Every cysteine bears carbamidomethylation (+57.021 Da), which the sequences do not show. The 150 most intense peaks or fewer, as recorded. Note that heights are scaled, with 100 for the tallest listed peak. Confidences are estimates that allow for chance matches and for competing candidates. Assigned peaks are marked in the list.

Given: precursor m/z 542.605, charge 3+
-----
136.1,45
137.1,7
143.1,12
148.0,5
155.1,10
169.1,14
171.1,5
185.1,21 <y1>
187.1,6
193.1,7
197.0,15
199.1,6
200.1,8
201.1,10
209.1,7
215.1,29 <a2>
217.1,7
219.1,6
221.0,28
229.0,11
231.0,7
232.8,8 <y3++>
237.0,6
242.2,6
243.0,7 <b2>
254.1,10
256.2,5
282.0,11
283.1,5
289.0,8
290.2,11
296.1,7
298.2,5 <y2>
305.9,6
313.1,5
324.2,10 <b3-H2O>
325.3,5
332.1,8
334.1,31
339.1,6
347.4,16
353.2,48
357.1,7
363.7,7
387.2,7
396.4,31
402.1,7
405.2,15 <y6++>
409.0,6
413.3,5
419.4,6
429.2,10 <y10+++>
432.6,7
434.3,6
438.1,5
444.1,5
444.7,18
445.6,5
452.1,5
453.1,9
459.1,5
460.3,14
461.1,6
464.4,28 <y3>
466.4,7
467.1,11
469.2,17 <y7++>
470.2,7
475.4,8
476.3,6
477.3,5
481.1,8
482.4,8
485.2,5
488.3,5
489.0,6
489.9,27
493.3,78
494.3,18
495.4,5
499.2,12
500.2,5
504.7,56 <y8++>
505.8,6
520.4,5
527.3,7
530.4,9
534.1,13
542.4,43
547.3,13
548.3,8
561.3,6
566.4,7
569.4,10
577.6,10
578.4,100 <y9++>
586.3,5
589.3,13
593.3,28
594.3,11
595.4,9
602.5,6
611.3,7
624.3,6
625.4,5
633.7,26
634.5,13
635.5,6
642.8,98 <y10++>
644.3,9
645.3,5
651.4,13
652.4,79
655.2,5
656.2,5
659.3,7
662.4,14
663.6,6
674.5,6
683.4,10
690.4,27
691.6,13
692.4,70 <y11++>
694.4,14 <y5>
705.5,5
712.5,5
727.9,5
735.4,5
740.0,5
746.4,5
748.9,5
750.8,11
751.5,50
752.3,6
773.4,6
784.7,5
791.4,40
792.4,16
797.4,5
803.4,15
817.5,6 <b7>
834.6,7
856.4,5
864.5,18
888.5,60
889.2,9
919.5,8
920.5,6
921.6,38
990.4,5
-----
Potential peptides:
- ELVEFAQDDDR[Label:13C(6)15N(4)]LR[Label:13C(6)15N(4)] (0.99)
PTMs: a heavy SILAC label on R11 and a heavy SILAC label on R13; Bonds covered: 10 of 12; Protein match: Clathrin interactor 1 (CLINT1, Q14677)

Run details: Origin (species): Homo sapiens. Sample conditions: strain: HEK293 Flp-In T-REx; material: whole cell lysate; medium: SILAC DMEM high glucose with 10% dialyzed FBS; time: 72 h after siRNA transfection; silac mix: TRABD siRNA versus non-targeting siRNA. Protein digestion was performed with trypsin. The measurements used Orbitrap Ascend as the mass spectrometer and HCD for fragmentation. Expect fragment mass errors of up to 0.5 m/z.